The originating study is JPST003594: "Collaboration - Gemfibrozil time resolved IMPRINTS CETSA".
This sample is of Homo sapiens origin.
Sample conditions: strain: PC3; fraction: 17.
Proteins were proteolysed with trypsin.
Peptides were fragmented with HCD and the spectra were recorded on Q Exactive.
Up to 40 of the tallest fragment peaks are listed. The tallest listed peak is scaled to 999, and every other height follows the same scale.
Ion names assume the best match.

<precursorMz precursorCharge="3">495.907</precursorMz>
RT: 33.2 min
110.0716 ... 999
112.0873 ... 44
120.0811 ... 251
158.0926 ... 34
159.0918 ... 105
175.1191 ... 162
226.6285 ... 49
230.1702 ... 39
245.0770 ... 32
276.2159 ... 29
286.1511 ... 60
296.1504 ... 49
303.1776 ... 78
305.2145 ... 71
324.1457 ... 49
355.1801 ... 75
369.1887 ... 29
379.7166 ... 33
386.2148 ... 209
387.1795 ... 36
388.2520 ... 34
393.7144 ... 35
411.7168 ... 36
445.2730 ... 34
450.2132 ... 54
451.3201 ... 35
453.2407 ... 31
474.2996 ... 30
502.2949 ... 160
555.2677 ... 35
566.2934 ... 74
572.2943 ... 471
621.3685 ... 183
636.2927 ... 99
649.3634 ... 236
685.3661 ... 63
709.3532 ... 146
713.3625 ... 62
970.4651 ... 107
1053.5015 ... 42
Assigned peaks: 110.0716 is Imm-H | 112.0873 is Imm-R-NH3 | 120.0811 is Imm-F | 158.0926 is y1-NH3 | 159.0918 is Imm-W | 175.1191 is y1 | 286.1511 is y2-NH3 | 296.1504 is internal HW-CO | 303.1776 is y2 | 305.2145 is tag ion | 324.1457 is internal HW | 355.1801 is y5-CH4SO^2 | 386.2148 is y3-CH4SO | 387.1795 is y5^2 | 445.2730 is b2-CH4SO | 450.2132 is y3 | 502.2949 is b3-CH4SO | 566.2934 is b3 | 572.2943 is y4-CH4SO | 636.2927 is y4 | 649.3634 is b4-CH4SO | 685.3661 is a4 | 709.3532 is y5-CH4SO | 713.3625 is b4 | 970.4651 is y8-CH4SO
Proposed peptide: (tmtpro)-M(ox)GGFHWM(ox)QR [near certain, 99%]
PTMs: a TMTpro tag on the N-terminus, oxidation on M1 and oxidation on M7
Matched intensity: 85%
Backbone bonds with an ion: 6 of 8
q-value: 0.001
Order taken from the database: M1-G3